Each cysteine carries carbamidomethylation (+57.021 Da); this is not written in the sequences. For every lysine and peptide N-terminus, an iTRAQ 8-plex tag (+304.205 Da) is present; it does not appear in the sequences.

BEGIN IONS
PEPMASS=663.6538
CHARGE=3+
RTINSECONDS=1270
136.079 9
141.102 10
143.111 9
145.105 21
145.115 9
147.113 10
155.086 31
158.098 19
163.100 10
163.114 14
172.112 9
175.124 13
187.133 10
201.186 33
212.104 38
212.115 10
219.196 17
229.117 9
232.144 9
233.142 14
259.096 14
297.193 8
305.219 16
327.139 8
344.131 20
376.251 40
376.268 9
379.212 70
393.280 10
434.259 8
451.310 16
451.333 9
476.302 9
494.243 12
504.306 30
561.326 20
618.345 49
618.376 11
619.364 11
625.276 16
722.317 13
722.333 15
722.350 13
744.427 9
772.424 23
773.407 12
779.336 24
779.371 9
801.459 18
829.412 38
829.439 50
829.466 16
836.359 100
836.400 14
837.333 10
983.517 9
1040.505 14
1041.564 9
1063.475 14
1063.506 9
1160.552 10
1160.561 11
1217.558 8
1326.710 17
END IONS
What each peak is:
m/z 212.104: int(GGP)
m/z 232.144: y2
m/z 376.251: b1
m/z 379.212: y3
m/z 494.243: y4
m/z 504.306: b2
m/z 561.326: b3
m/z 618.345: b4
m/z 625.276: y5
m/z 722.333: y6
m/z 744.427: a6
m/z 772.424: b6
m/z 779.336: y7
m/z 829.439: b7
m/z 836.359: y8
m/z 983.517: b9
m/z 1063.506: y11
m/z 1160.552: y12
m/z 1217.558: y13
Peptide matches:
- AQGGPGGPGGLGGPMDFGR 0.99
Formula: C78[13C]7H133N26[15N]O26S | Precursor mass error: -22.4 ppm | Matched intensity: 47% | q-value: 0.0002 | Precursor neutral mass: 1987.940 Da | Order taken from the database: P5-G6, G10-L11, G18-R19

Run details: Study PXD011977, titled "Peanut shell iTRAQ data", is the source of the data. The sample derives from Arachis hypogaea. Recorded for this sample: run type: fraction series; material: shell; extract: high-pH reversed-phase peptide fraction; itraq channels: mixed treatment conditions. The sample was digested using trypsin. Acquisition instrument: TripleTOF 5600.